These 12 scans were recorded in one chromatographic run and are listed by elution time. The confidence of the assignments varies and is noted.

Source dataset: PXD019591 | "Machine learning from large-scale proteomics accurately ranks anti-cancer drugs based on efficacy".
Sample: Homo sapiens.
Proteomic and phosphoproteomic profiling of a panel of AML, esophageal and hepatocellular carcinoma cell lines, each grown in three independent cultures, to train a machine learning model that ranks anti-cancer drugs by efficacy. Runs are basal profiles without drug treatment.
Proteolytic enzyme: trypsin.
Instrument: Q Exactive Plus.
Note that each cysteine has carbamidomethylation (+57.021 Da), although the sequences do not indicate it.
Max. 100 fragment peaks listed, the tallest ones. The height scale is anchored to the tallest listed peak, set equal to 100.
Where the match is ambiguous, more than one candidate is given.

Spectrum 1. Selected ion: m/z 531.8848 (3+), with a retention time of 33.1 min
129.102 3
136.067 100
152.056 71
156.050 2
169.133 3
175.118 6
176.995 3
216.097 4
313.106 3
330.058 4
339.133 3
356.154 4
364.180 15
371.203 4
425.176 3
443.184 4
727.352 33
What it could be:
1. SQS[Phospho]ASYYPVCHSK, weak
2. SQSAS[Phospho]YYPVCHSK, very weak
3. SQSASYY[Phospho]PVCHSK, very weak
4. SQSASY[Phospho]YPVCHSK, very weak
The doubt is over which residue is modified.
From protein: Protein TANC2 (TANC2, Q9HCD6)
Peak labels (best match): 727.352 (y6+); 364.180 (y6++); 216.097 (b2+); 371.203 (y3+); 356.154 (b4-H3PO4+); 443.184 (b5-H3PO4+); 129.102 (y1-H2O+)

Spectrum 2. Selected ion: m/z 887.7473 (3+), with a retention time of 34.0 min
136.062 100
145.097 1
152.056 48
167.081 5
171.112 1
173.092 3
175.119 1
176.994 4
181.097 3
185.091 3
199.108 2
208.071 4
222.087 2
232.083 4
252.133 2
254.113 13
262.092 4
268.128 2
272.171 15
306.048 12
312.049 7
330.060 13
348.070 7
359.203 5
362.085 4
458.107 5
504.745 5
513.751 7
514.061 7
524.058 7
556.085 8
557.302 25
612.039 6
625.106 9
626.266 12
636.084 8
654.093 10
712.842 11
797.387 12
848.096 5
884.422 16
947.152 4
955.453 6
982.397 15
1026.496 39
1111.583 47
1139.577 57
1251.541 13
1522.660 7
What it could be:
1. ATASPRPSSGNIPSSPTASGGGS[Phospho]PTSPR, strong
Elemental formula: C105H174N35O44P | Mass error: +0.3 ppm | Backbone bonds with an ion: 9 of 27 | From protein: Bridging integrator 2 (BIN2, Q9UBW5)
Peak labels: 1139.577 (b12+); 1111.583 (a12+); 1026.496 (b11+); 557.302 (y5+); 884.422 (y10-H3PO4+); 272.171 (y2+); 982.397 (y10+); 1251.541 (y13+); 797.387 (y9-H3PO4+); 626.266 (y13++); 712.842 (y16-H3PO4++); 513.751 (b11++); 1522.660 (y16+); 955.453 (y11-H3PO4+); 359.203 (y3+); 167.081 (int SP-H2O); 504.745 (b11-H2O++); 181.097 (int PT-H2O); 185.091 (int SP); 173.092 (b2+); 199.108 (int PT); 171.112 (int PT-CO); 175.119 (y1+); 145.097 (a2+)

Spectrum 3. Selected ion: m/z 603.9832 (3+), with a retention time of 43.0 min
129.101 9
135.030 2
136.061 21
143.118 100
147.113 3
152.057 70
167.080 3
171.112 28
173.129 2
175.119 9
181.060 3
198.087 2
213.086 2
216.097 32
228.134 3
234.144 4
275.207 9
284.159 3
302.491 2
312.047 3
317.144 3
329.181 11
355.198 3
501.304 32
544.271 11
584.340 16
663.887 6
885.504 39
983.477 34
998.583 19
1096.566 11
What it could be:
1. GISQTNLITTVT[Phospho]PEKK, strong
Elemental formula: C75H133N20O29P | Mass error: -0.4 ppm | Backbone bonds with an ion: 6 of 15 | From protein: Band 4.1-like protein 3 (EPB41L3, Q9Y2J2)
Peak labels: 143.118 (a2+); 885.504 (y8-H3PO4+); 983.477 (y8+); 216.097 (int SQ); 501.304 (y4+); 171.112 (b2+); 998.583 (y9-H3PO4+); 584.340 (y5-H3PO4+); 1096.566 (y9+); 329.181 (int ISQ); 129.101 (y1-H2O+); 275.207 (y2+); 663.887 (y12-H3PO4++); 147.113 (y1+); 355.198 (int PEK); 317.144 (int SQT); 228.134 (int NL); 198.087 (int SQ-H2O)

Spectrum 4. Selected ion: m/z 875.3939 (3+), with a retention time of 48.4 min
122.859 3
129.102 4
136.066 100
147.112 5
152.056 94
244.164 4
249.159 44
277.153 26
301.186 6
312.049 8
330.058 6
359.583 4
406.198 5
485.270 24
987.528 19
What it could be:
1. YLEASYGLGQGSSKPAS[Phospho]PVS[Phospho]PSGPK, weak
2. YLEASYGLGQGSS[Phospho]KPAS[Phospho]PVSPSGPK, very weak
3. YLEASYGLGQGSS[Phospho]KPASPVS[Phospho]PSGPK, very weak
4. YLEAS[Phospho]YGLGQGSSKPAS[Phospho]PVSPSGPK, very weak
The doubt is over which residue is modified.
Peak labels (best match): 249.159 (a2+); 277.153 (b2+); 485.270 (y5+); 301.186 (y3+); 406.198 (b3+); 147.112 (y1+); 129.102 (y1-H2O+); 244.164 (y2+)

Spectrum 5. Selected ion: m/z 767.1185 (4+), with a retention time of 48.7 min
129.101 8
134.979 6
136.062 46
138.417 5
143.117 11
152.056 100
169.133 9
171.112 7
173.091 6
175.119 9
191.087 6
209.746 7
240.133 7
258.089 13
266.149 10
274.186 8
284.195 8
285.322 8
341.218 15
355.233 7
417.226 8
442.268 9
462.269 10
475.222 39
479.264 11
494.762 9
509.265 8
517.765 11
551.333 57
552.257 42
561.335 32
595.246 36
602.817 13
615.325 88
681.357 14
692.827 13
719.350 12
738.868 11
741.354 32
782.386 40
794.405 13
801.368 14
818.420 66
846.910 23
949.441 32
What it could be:
1. LGIAVIHGEAQDAESDLVDGRHS[Phospho]PPM[Oxidation]VR, strong
Elemental formula: C126H206N39O46PS | Mass error: +0.4 ppm | Backbone bonds with an ion: 7 of 27 | From protein: Phosphoribosyl pyrophosphate synthase-associated protein 2 (PRPSAP2, O60256)
Peak labels: 615.325 (y5+); 782.386 (y14-H3PO4++); 846.910 (y15-H3PO4++); 341.218 (int GIAV); 681.357 (y12-H3PO4++); 602.817 (b12++); 738.868 (y13-H3PO4++); 143.117 (a2+); 517.765 (y9-H3PO4++); 175.119 (y1+); 284.195 (b3+); 274.186 (y2+); 355.233 (b4+); 171.112 (b2+)

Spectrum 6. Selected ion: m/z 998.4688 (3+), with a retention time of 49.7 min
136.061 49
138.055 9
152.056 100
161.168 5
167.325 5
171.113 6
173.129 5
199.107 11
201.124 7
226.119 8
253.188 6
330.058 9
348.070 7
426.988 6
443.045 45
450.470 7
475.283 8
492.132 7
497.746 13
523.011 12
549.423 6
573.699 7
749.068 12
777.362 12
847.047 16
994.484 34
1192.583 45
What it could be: unidentified

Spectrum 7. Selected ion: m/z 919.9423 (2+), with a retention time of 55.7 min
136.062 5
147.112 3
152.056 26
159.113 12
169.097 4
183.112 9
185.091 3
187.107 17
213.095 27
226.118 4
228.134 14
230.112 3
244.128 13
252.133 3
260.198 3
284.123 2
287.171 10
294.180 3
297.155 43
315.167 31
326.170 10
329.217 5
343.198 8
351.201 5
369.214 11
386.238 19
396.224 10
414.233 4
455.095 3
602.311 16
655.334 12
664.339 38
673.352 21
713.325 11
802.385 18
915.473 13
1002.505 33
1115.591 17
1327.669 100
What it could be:
1. VSVGAPDLSLEASEGS[Phospho]IK, strong
Elemental formula: C75H128N19O32P | Mass error: -0.5 ppm | Backbone bonds with an ion: 5 of 17 | From protein: Neuroblast differentiation-associated protein AHNAK (AHNAK, Q09666)
Peak labels: 1327.669 (y13-H3PO4+); 664.339 (y13-H3PO4++); 1002.505 (y10-H3PO4+); 315.167 (int SVGA); 673.352 (y7-H3PO4+); 386.238 (y4-H3PO4+); 802.385 (y8-H3PO4+); 187.107 (b2+); 1115.591 (y11-H3PO4+); 602.311 (y6-H3PO4+); 228.134 (int VGA); 244.128 (int SVG); 915.473 (y9-H3PO4+); 159.113 (a2+); 713.325 (y13++); 326.170 (int PDL); 396.224 (b5-H2O+); 343.198 (b4+); 329.217 (y3-H3PO4+); 414.233 (b5+); 226.118 (int GAP); 169.097 (b2-H2O+); 147.112 (y1+); 260.198 (y2+); 284.123 (int APD)

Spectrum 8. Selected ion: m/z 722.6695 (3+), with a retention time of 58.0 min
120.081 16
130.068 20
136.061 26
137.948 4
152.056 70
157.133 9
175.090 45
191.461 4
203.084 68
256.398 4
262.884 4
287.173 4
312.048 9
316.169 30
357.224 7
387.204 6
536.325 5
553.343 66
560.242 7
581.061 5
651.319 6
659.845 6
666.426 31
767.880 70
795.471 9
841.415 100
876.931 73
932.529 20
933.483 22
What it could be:
1. MALAFSEQEEHELPVLS[Phospho]R, very strong
Elemental formula: C91H145N24O33PS | Mass error: +0.1 ppm | Backbone bonds with an ion: 4 of 17 | From protein: SAM and SH3 domain-containing protein 3 (SASH3, O75995)
Peak labels: 841.415 (y14-H3PO4++); 876.931 (y15-H3PO4++); 767.880 (y13-H3PO4++); 203.084 (b2+); 553.343 (y5-H3PO4+); 175.090 (a2+); 666.426 (y6-H3PO4+); 316.169 (b3+); 933.483 (y16-H3PO4++); 932.529 (y8-H3PO4+); 120.081 (F immonium); 795.471 (y7-H3PO4+); 357.224 (y3-H3PO4+); 659.845 (y11-H3PO4++); 387.204 (b4+); 651.319 (y5+)

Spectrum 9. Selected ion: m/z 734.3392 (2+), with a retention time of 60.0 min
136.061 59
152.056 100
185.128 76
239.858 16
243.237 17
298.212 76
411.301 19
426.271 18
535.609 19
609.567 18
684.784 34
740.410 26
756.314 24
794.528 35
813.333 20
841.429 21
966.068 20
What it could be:
1. ALLLQGPSQSSS[Phospho]EA, very weak
2. ALLLQGPSQSS[Phospho]SEA, very weak
3. ALLLQGPS[Phospho]QSSSEA, very weak
4. ALLLQGPSQS[Phospho]SSEA, very weak
The doubt is over which residue is modified.
Peak labels (best match): 185.128 (b2+); 298.212 (b3+); 411.301 (b4+)

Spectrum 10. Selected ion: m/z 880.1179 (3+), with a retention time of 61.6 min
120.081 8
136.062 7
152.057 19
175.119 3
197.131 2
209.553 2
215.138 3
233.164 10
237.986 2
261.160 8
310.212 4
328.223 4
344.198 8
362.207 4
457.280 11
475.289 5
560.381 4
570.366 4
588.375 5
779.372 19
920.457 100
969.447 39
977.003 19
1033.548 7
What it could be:
1. FITLLLPGGAQTAVRPGS[Phospho]PSTSTMR, moderate
2. FITLLLPGGAQT[Phospho]AVRPGSPSTSTMR, very weak
The doubt is over which residue is modified.
From protein: Transformation/transcription domain-associated protein (TRRAP, Q9Y4A5)
Peak labels (best match): 920.457 (y19-H3PO4++); 969.447 (y19++); 977.003 (y20-H3PO4++); 779.372 (y7+); 457.280 (b4-H2O+); 233.164 (a2+); 344.198 (b3-H2O+); 120.081 (F immonium); 261.160 (b2+); 1033.548 (y21-H3PO4++); 475.289 (b4+); 588.375 (b5+); 570.366 (b5-H2O+); 362.207 (b3+); 560.381 (a5+); 328.223 (int ITL); 310.212 (int ITL-H2O); 215.138 (int IT); 175.119 (y1+)

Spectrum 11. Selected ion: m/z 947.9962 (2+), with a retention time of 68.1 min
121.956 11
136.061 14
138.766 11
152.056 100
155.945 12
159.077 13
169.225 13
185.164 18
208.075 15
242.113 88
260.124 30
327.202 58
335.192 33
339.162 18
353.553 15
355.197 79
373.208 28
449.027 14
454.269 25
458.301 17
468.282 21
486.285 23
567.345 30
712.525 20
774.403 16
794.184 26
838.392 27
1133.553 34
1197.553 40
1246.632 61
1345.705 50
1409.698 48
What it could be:
1. TGTIIVIDMLM[Oxidation]ENISTK, strong
Elemental formula: C81H143N19O28S2 | Mass error: -0.7 ppm | Backbone bonds with an ion: 7 of 16 | From protein: Tyrosine-protein phosphatase non-receptor type 6 (PTPN6, P29350)
Peak labels: 242.113 (b3-H2O+); 355.197 (b4-H2O+); 1246.632 (y11-CH4SO+); 1345.705 (y12-CH4SO+); 1409.698 (y12+); 1197.553 (y10+); 1133.553 (y10-CH4SO+); 335.192 (y3+); 260.124 (b3+); 567.345 (b6-H2O+); 373.208 (b4+); 838.392 (y7+); 486.285 (b5+); 468.282 (b5-H2O+); 774.403 (y7-CH4SO+); 159.077 (b2+)

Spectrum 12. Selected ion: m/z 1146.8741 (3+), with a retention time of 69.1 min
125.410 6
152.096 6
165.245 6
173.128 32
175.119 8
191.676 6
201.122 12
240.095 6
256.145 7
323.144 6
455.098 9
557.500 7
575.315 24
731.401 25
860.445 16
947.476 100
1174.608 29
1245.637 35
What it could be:
1. SLEQYDQVLDGAHGAS[Phospho]LTDLANLSEGVSLAER, weak
2. SLEQYDQVLDGAHGASLT[Phospho]DLANLSEGVSLAER, very weak
3. SLEQY[Phospho]DQVLDGAHGASLTDLANLSEGVSLAER, very weak
4. S[Phospho]LEQYDQVLDGAHGASLTDLANLSEGVSLAER, very weak
The doubt is over which residue is modified.
From protein: Epidermal growth factor receptor substrate 15-like 1 (EPS15L1, Q9UBC2)
Peak labels (best match): 947.476 (y9+); 1245.637 (y12+); 173.128 (a2+); 1174.608 (y11+); 731.401 (y7+); 575.315 (y5+); 860.445 (y8+); 201.122 (b2+); 175.119 (y1+); 323.144 (int GAHG)